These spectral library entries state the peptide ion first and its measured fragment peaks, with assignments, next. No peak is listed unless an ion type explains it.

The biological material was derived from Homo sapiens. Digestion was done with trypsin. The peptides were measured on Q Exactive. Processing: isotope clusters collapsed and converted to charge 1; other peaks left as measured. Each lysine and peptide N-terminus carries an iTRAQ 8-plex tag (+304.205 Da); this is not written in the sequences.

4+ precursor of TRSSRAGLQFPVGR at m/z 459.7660
{101.072, 3} Q immonium
{112.088, 3} R-NH3 immonium
{158.093, 3} y(1)-NH3
{175.120, 7} y(1)
{214.635, 4} y(4)(2+)
{215.115, 1} y(2)-NH3
{232.140, 2} y(2)
{305.213, 1} whole tag
{331.210, 4} y(3)
{410.254, 1} y(4)-H2O
{411.238, 2} y(4)-NH3
{428.264, 22} y(4)
{575.333, 6} y(5)
{686.368, 2} y(6)-NH3
{703.391, 2} y(6)
{875.509, 3} b(5)-NH3
{892.532, 2} b(5)
{946.542, 3} b(6)-NH3
{1003.564, 23} b(7)-NH3
{1020.586, 1} b(7)
{1105.676, 2} a(8)
{1116.645, 12} b(8)-NH3
{1133.677, 5} b(8)
{1233.738, 12} a(9)
{1244.706, 10} b(9)-NH3
{1261.733, 20} b(9)
{1274.700, 5} y(12)
{1380.806, 8} a(10)
{1408.803, 16} b(10)
{1505.860, 3} b(11)
{1661.952, 1} b(13)
{1836.058, 100} p
Reliability: 99%